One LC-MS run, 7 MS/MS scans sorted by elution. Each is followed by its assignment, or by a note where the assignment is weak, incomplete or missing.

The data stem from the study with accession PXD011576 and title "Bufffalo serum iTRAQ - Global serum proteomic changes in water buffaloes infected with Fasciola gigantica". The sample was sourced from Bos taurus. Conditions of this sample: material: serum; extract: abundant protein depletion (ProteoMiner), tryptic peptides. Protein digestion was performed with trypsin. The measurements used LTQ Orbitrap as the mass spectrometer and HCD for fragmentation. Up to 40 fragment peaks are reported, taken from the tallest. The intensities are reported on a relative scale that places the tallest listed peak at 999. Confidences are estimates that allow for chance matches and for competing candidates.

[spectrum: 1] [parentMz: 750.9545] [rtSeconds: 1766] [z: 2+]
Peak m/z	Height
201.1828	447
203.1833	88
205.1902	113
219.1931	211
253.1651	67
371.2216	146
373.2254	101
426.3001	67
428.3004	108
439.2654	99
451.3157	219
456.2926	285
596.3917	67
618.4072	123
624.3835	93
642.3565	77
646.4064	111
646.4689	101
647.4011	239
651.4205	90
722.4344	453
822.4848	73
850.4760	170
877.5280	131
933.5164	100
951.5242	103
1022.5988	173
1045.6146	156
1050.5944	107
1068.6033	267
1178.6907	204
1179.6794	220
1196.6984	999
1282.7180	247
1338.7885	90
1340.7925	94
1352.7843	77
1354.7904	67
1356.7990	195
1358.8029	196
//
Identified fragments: 451.3157 -> y(1), 877.5280 -> y(5), 439.2654 -> y(5)++, 1045.6146 -> y(7), 456.2926 -> b(4), 624.3835 -> b(6), 850.4760 -> b(8), 951.5242 -> b(9), 1050.5944 -> b(10), 933.5164 -> b(9)-H2O, 428.3004 -> a(4), 822.4848 -> a(8), 1022.5988 -> a(10)
Proposed peptide: VSIRPAPETVK[iTRAQ8plex] (confidence 99%)
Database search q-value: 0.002
Observed mass: 1499.894 Da
Residues the ladder does not order: V1-R4, P5-A6, P7-E8

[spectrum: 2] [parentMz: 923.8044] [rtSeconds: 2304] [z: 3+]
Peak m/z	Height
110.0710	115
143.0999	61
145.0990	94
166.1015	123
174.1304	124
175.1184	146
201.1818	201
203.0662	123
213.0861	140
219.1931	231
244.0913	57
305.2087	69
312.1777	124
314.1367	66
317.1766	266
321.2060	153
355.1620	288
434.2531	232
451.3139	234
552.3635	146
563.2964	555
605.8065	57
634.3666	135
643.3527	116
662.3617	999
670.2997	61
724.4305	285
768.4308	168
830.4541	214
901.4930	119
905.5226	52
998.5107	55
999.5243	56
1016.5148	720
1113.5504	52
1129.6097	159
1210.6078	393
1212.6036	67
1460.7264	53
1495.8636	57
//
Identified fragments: 451.3139 -> y(1), 552.3635 -> y(2), 768.4308 -> y(4), 1113.5504 -> y(7), 1210.6078 -> y(8), 605.8065 -> y(8)++, 434.2531 -> b(1), 563.2964 -> b(2), 662.3617 -> b(3), 830.4541 -> b(5), 901.4930 -> b(6), 1016.5148 -> b(7), 1129.6097 -> b(8), 998.5107 -> b(7)-H2O, 634.3666 -> a(3), 203.0662 -> SD internal, 213.0861 -> PD internal, 244.0913 -> DQ internal, 355.1620 -> PAAD internal, 305.2087 -> intact tag
Proposed peptide: [iTRAQ8plex]-EEVPAADLSDQVPDTESETK[iTRAQ8plex] as its M+1 isotope (confidence 98%)
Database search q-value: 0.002
Observed mass: 2768.391 Da (M+1 peak)
Residues the ladder does not order: P4-A5, S9-V12, D14-E16, S17-E18

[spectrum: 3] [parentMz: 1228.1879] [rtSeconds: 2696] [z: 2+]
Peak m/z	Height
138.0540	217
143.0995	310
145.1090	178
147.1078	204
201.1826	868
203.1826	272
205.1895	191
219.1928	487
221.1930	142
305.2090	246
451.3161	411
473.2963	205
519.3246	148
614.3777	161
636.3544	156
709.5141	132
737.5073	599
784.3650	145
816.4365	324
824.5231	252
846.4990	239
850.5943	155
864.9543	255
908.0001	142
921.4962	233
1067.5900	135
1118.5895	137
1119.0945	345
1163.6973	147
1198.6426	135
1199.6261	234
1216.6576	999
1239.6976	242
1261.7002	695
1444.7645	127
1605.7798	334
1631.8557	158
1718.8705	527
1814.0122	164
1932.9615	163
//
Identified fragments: 451.3161 -> y(1), 614.3777 -> y(2), 824.5231 -> y(4), 1444.7645 -> y(9), 1605.7798 -> y(10), 1718.8705 -> y(11), 737.5073 -> b(1), 850.5943 -> b(2), 1261.7002 -> b(5), 1631.8557 -> b(8), 816.4365 -> b(8)++, 864.9543 -> b(9)++, 921.4962 -> b(10)++, 709.5141 -> a(1), 305.2090 -> intact tag
Proposed peptide: [iTRAQ8plex]-K[iTRAQ8plex]IC[Carboxymethyl]LDQQNPLYK[iTRAQ8plex] and a sodium ion in place of a proton (+21.982 Da), position not fixed by the fragments (confidence 40%)
Observed mass: 2454.361 Da

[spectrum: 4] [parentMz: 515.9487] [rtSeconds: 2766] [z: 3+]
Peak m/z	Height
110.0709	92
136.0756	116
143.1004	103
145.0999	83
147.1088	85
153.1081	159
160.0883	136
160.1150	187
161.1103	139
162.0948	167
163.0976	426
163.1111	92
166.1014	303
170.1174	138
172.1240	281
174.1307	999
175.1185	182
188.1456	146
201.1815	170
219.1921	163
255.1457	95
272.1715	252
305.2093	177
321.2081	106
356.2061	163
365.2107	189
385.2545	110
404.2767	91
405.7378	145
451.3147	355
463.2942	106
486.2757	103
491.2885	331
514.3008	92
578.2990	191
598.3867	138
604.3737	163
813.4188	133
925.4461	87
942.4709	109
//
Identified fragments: 175.1185 -> y(1), 272.1715 -> y(2), 385.2545 -> y(3), 514.3008 -> y(4), 813.4188 -> y(7), 942.4709 -> y(8), 491.2885 -> b(1), 604.3737 -> b(2), 255.1457 -> y(2)-NH3, 463.2942 -> a(1), 305.2093 -> intact tag
Proposed peptide: [iTRAQ8plex]-WLQ[Deamidated]GNQELPR (confidence 55%) or [iTRAQ8plex]-WLQGN[Deamidated]QELPR (confidence 20%) or [iTRAQ8plex]-WLQGNQ[Deamidated]ELPR (confidence 10%)
Observed mass: 1544.824 Da

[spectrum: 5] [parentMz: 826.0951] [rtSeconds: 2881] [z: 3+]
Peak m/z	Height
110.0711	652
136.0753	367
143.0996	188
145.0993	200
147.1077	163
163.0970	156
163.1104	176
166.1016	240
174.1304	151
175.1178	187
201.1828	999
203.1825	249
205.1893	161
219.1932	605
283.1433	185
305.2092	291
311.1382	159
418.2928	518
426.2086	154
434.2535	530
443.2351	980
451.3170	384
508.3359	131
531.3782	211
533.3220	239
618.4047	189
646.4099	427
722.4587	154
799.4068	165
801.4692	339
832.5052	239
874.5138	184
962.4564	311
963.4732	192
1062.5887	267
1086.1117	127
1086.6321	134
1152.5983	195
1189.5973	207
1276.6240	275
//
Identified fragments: 175.1178 -> y(1), 443.2351 -> y(4), 799.4068 -> y(7), 962.4564 -> y(8), 1189.5973 -> y(10), 1276.6240 -> y(11), 418.2928 -> b(1), 531.3782 -> b(2), 618.4047 -> b(3), 832.5052 -> b(5), 1062.5887 -> b(7), 426.2086 -> y(4)-NH3, 110.0711 -> imm H, 136.0753 -> imm Y, 305.2092 -> intact tag
Proposed peptide: [iTRAQ8plex]-LISVDTEHSNIYLQN[Deamidated]GPNR as its M+1 isotope (confidence 60%)
Observed mass: 2475.263 Da (M+1 peak)

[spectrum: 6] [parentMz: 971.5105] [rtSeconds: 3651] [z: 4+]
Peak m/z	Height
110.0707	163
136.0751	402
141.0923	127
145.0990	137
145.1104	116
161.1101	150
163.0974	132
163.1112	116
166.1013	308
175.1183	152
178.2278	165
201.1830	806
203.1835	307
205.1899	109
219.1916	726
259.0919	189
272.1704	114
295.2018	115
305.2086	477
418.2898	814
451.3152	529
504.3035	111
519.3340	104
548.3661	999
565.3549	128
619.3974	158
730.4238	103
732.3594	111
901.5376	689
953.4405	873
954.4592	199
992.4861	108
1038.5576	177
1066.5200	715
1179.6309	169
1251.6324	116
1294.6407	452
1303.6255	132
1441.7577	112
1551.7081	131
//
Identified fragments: 451.3152 -> y(1), 548.3661 -> y(2), 619.3974 -> y(3), 901.5376 -> y(6), 418.2898 -> b(1), 519.3340 -> b(2), 953.4405 -> b(6), 1066.5200 -> b(7), 1179.6309 -> b(8), 1294.6407 -> b(9), 1551.7081 -> b(11), 730.4238 -> y(4)-NH3, 136.0751 -> imm Y, 305.2086 -> intact tag
Proposed peptide: [+304.2054]-ITC[+58.0055]SGELLDEQYTQWYQQK[+304.2054]PGQAPK[+304.2054] as its M+1 isotope (confidence 85%)
Observed mass: 3882.013 Da (M+1 peak)

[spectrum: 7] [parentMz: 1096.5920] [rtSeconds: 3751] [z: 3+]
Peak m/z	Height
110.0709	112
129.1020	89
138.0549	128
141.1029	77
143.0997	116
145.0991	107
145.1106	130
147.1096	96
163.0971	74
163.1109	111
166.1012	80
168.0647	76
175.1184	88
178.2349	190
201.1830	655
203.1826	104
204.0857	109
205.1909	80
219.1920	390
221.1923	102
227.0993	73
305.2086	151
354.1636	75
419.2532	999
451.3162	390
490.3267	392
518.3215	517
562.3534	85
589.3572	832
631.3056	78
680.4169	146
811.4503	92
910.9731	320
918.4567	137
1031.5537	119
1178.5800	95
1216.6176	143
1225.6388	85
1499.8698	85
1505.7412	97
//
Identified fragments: 451.3162 -> y(1), 680.4169 -> y(3), 811.4503 -> y(4), 419.2532 -> b(1), 518.3215 -> b(2), 589.3572 -> b(3), 918.4567 -> b(6), 1031.5537 -> b(7), 562.3534 -> y(2)-NH3, 490.3267 -> a(2), 227.0993 -> PE internal, 305.2086 -> intact tag
Proposed peptide: [+304.2054]-NVAPAC[+58.0055]LPEK[+304.2054]DWAEATLMTQK[+304.2054] as its M+1 isotope (confidence 90%)
Observed mass: 3286.754 Da (M+1 peak)